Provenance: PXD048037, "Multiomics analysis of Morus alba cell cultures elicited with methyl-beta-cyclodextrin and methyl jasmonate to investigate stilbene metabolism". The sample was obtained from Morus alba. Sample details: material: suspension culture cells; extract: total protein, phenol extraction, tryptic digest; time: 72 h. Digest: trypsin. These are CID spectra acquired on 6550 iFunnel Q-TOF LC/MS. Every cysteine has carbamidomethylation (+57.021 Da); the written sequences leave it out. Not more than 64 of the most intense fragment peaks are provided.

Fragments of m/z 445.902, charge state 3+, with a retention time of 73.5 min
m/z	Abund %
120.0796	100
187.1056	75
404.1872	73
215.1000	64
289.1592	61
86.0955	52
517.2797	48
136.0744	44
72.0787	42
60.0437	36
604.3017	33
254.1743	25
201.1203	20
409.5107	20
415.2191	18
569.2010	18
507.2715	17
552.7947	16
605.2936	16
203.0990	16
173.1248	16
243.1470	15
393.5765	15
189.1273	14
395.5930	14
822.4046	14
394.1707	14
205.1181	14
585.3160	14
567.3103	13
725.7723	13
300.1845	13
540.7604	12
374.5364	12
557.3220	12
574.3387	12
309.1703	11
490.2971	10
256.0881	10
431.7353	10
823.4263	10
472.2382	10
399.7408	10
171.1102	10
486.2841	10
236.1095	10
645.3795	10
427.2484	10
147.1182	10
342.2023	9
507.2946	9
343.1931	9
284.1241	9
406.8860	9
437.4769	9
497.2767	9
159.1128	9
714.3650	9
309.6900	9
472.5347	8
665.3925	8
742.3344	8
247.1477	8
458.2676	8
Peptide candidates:
* DVLSVAFSIDNR (confidence 0.99)
PTMs: none
Chemical formula: C58H94N16O20
Calculated monoisotopic mass: 1334.6830 Da
Share of listed intensity explained: 58%
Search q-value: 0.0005
Observed mass: 1334.684 Da
Order taken from the database: D1-V2, L3-S4, N11-R12
Peak labels: y2 at 289.1592, y3 at 404.1872, y4 at 517.2797, y5 at 604.3017, y7 at 822.4046, y10+++ at 374.5364, b2 at 215.1000, b4 at 415.2191, b6 at 585.3160, y10-NH3++ at 552.7947, b6-H2O at 567.3103, b7-H2O at 714.3650, a2 at 187.1056, a3 at 300.1845, a6 at 557.3220, internal VA at 171.1102, internal LS at 201.1203, immonium S at 60.0437, immonium V at 72.0787, immonium L/I at 86.0955, immonium F at 120.0796